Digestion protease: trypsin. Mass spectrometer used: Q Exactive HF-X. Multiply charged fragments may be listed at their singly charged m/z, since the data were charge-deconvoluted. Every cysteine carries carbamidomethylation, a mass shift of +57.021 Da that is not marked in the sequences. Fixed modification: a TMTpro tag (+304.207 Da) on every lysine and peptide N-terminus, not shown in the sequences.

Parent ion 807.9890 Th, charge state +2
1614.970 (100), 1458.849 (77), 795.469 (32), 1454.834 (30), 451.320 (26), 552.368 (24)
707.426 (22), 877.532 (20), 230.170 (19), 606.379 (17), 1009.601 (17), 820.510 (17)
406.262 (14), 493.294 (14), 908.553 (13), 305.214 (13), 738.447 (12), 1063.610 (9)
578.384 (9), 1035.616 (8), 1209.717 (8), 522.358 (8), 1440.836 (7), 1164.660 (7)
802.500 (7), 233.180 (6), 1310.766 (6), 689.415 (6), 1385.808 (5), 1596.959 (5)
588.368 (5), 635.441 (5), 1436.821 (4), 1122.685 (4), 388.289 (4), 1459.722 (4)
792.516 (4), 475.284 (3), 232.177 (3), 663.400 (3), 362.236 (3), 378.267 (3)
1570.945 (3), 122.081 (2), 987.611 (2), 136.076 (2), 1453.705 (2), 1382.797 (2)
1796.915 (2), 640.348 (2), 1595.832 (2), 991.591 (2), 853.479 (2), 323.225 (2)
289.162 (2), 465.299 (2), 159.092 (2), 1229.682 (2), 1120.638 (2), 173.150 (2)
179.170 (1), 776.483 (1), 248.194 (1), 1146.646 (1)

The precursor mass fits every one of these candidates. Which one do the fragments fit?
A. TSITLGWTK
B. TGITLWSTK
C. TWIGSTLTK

A, peptide TSITLGWTK. How many b and y ions match? 16 for A, 6 for B and 6 for C.

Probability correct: 0.99
Assignments:
451.320,y1+
552.368,y2+
738.447,y3+
795.469,y4+
908.553,y5+
1009.601,y6+
1122.685,y7+
1209.717,y8+
406.262,b1+
493.294,b2+
606.379,b3+
707.426,b4+
820.510,b5+
877.532,b6+
1063.610,b7+
1164.660,b8+
991.591,y6-H2O+
475.284,b2-H2O+
588.368,b3-H2O+
689.415,b4-H2O+
802.500,b5-H2O+
1146.646,b8-H2O+
378.267,a1+
465.299,a2+
578.384,a3+
792.516,a5+
1035.616,a7+
1614.970,precursor+
159.092,W immonium
305.214,intact tag